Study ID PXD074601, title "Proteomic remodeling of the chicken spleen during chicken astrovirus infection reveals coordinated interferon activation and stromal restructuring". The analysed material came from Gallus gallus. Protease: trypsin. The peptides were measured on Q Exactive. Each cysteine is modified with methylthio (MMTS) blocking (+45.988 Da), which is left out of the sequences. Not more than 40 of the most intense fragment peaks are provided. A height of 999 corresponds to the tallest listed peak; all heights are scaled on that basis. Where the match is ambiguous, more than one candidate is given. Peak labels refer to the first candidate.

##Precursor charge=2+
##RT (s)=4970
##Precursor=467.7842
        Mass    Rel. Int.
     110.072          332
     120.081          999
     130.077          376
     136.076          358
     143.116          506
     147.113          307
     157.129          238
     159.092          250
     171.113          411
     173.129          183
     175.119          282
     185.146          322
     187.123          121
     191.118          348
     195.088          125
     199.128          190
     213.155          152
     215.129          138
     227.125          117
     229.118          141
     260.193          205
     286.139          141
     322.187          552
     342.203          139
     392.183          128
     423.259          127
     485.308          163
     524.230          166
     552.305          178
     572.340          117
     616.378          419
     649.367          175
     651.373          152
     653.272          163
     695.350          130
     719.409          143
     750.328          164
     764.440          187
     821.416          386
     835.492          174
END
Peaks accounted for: {"y1 +K": 147.113, "y2 +I": 260.193, "y3 +Y": 423.259, "y4 +E": 552.305, "y5 +V": 651.373, "y7 +AL": 835.492, "b2 +VA": 171.113, "a2": 143.116, "int LVE": 342.203, "int VEY": 392.183, "immonium Y": 136.076}
First choice: VALVEYIK
Probability: 0.99
Precursor mass error: +0.4 ppm; Cleavages seen: 7 of 7; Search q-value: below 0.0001; Protein: Carboxypeptidase M (CPM, E1C041); Position in protein: 305-312; Species: Gallus gallus